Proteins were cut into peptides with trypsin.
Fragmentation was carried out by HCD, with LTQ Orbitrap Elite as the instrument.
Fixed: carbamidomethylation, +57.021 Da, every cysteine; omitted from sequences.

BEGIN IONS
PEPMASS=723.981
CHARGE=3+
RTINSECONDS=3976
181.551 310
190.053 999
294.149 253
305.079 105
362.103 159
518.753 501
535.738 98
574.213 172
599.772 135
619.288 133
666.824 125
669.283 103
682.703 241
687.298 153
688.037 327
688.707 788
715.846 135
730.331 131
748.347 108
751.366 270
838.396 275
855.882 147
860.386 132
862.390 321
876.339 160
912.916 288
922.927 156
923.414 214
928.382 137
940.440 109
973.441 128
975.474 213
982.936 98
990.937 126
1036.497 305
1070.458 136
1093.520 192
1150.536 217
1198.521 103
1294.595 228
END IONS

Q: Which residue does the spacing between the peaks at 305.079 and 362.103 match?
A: Gap 57.024: glycine (G), residue mass 57.021.

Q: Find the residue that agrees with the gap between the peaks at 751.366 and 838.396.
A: Taking the difference yields 87.030, in agreement with serine (S), residue mass 87.032.

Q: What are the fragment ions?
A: b1 at 190.05, y2 at 294.15, b2 at 305.08, b3 at 362.10, y9(2+) at 518.75, y12(2+) at 619.29, y6 at 751.37, y7 at 838.40, b8 at 876.34, y20(2+) at 990.94, y9 at 1036.50, y10 at 1093.52, y11 at 1150.54, y13 at 1294.60

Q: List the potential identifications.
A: (ac)-M(ox)DGSGEQLGSGGPTSSEQIM(ox)K
Match confidence: 99%

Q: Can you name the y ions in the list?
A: y2, y6, y7, y9, y10, y11, y12, y13 and y20.